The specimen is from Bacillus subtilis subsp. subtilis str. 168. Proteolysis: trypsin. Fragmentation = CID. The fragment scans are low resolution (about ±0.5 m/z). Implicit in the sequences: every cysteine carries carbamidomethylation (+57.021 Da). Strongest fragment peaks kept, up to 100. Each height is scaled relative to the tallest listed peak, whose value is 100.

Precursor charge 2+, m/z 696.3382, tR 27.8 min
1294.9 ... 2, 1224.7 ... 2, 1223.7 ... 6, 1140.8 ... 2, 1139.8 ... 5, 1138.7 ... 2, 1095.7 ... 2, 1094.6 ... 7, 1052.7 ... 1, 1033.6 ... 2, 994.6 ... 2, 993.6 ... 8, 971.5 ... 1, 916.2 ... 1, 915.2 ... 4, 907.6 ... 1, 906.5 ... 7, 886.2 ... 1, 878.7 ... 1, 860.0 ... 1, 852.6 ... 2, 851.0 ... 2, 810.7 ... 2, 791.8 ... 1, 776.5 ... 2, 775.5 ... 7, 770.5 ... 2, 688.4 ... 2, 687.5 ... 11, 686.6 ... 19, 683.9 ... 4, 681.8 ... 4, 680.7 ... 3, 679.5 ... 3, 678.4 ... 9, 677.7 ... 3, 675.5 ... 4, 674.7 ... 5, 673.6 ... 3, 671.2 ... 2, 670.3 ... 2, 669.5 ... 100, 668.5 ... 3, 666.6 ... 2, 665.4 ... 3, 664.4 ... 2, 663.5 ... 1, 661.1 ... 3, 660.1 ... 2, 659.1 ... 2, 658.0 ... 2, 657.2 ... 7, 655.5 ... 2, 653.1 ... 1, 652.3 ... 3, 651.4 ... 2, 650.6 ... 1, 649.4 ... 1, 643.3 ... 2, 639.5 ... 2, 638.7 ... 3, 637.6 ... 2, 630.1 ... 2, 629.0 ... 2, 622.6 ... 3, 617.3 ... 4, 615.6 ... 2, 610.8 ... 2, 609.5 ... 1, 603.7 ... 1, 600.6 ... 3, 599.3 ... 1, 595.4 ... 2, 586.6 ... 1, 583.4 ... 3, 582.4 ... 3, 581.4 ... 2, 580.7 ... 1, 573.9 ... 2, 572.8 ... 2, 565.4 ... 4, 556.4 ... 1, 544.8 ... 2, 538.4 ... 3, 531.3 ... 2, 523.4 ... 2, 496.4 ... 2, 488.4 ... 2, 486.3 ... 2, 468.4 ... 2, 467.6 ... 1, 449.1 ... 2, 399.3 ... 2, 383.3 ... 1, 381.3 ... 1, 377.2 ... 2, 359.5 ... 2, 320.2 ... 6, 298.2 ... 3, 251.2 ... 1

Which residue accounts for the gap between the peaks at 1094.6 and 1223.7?
The gap amounts to 129.1; the matching residue is glutamate (E) at residue mass 129.0.

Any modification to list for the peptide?
The answer is no.

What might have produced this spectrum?
PAETSMSAEELVK
How sure: 0.99
Could also be: n/a

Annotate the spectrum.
{"298.2": "b3", "399.3": "b4", "617.3": "b6", "906.5": "y8", "907.6": "y8 isotope", "993.6": "y9", "994.6": "y9 isotope", "1094.6": "y10", "1095.7": "y10 isotope", "1223.7": "y11", "1224.7": "y11 isotope"}

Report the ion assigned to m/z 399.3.
m/z 399.3 = b4; the first 4 residues (PAET), charge 1+.

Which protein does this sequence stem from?
Uncharacterized protein YjoA (yjoA, O34334), residues 34 to 46.